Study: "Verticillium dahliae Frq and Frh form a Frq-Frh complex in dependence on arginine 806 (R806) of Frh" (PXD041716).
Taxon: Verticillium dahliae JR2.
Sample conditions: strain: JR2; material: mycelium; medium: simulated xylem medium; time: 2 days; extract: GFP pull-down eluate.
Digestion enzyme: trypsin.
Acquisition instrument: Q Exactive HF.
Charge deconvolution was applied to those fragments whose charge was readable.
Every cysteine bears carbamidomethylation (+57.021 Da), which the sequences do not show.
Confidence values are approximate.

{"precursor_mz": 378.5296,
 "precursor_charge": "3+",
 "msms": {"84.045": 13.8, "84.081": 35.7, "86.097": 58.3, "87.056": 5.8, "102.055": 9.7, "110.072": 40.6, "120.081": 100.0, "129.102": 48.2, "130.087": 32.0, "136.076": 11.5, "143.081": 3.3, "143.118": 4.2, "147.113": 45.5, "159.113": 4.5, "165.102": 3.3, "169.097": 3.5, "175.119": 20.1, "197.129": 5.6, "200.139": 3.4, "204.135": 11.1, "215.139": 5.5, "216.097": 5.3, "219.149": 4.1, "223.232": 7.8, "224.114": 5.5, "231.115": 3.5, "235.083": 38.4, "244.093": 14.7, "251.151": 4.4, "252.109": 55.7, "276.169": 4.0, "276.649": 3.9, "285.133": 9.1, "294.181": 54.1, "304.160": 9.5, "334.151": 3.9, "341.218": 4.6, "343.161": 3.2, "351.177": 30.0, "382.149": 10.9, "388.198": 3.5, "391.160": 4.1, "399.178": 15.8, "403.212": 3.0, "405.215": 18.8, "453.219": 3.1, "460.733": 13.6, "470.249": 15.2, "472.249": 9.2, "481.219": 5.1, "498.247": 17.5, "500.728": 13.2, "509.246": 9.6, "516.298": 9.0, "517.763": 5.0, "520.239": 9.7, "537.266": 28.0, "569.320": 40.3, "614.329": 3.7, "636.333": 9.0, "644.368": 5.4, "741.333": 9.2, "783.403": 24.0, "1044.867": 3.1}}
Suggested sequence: VNHFVNEFK
Match confidence: 0.99
PTMs: none
Share of listed intensity explained: 68%
Bonds covered: 7 of 8
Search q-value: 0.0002
Neutral mass: 1132.567 Da
Cleavage: one end was not made by the enzyme
Peaks accounted for: {"147.113": "y1", "294.181": "y2", "537.266": "y4", "636.333": "y5", "783.403": "y6", "460.733": "y7^2+", "517.763": "y8^2+", "351.177": "b3", "498.247": "b4", "129.102": "y1-H2O", "130.087": "y1-NH3", "276.169": "y2-H2O", "405.215": "y3-H2O", "520.239": "y4-NH3", "509.246": "y8-NH3^2+", "334.151": "b3-NH3", "481.219": "b4-NH3", "470.249": "a4", "216.097": "NE-CO internal", "224.114": "NH-CO internal", "244.093": "NE internal", "252.109": "NH internal", "285.133": "HF internal", "343.161": "VNE internal", "391.160": "NEF internal", "399.178": "NHF internal", "84.045": "immonium E-H2O", "84.081": "immonium K-NH3", "87.056": "immonium N", "102.055": "immonium E", "110.072": "immonium H", "120.081": "immonium F"}